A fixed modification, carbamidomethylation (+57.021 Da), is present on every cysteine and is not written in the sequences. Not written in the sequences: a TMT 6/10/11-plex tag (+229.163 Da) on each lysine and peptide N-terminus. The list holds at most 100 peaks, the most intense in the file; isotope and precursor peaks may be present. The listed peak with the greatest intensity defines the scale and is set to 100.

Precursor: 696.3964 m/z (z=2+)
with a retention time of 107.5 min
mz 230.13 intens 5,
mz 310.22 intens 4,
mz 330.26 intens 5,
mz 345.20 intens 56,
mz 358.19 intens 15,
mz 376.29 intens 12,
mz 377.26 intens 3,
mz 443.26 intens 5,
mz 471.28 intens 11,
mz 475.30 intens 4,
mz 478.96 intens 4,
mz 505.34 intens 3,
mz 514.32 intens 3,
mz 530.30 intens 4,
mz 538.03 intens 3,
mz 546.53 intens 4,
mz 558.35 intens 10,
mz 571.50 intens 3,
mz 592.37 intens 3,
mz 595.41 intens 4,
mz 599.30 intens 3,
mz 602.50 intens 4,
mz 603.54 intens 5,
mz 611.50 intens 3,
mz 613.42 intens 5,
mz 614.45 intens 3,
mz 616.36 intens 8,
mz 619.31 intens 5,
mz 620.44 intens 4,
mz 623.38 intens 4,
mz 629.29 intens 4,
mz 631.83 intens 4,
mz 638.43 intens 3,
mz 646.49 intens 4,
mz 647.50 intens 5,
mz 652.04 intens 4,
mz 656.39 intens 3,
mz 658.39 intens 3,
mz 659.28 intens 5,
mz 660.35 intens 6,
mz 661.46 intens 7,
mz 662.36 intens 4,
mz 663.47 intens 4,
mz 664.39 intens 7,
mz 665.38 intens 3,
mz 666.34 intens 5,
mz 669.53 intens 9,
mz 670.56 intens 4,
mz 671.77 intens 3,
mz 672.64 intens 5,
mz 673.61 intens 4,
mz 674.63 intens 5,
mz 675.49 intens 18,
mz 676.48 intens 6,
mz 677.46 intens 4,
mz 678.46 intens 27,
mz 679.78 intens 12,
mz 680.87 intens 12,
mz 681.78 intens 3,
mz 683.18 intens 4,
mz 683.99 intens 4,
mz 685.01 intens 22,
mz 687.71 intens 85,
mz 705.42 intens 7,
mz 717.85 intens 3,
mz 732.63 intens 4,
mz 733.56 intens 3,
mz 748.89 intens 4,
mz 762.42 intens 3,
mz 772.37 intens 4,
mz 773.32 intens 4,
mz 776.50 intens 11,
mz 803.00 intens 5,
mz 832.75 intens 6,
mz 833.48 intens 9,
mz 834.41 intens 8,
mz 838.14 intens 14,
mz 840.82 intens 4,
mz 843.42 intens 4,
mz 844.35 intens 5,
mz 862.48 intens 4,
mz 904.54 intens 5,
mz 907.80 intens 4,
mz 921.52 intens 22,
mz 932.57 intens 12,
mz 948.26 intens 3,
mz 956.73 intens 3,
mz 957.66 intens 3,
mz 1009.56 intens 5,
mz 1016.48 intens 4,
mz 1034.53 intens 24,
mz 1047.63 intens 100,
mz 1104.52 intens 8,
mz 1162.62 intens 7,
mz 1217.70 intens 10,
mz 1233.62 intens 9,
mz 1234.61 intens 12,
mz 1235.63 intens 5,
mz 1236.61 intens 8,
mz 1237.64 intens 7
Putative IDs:
1) QLSFAGVN(deam)GLR (firm, 99%)
Mods: deamidation on N8 | Molecular formula: C59[13C]4H103N16[15N]O18 | Precursor mass error: +0.8 ppm | Share of listed intensity explained: 48% | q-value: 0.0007 | Precursor neutral mass: 1390.778 Da | Order not shown by the fragments: none
Assigned peaks: 330.26 -> a1 | 345.20 -> y3 | 358.19 -> b1 | 471.28 -> b2 | 530.30 -> a3 | 558.35 -> b3 | 599.30 -> y6-NH3 | 616.36 -> y6 | 687.71 -> precursor-H2O^2+ | 705.42 -> b4 | 776.50 -> b5 | 833.48 -> b6 | 834.41 -> y8 | 921.52 -> y9 | 932.57 -> b7 | 1034.53 -> y10 | 1047.63 -> b8 | 1104.52 -> b9 | 1217.70 -> b10

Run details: Sample species: Homo sapiens. Sample conditions: run type: fraction series; strain: Jurkat; material: cells; health: T-cell acute lymphoblastic leukemia cell line; time: 4 hours; tmt channels: vehicle (DMSO) x3, ALV1 1 µM, ALV2 1 µM; fraction: 3. The proteins had been digested by trypsin. Instrument: Orbitrap Fusion Lumos, CID. Fragment m/z values are accurate only to about 0.5.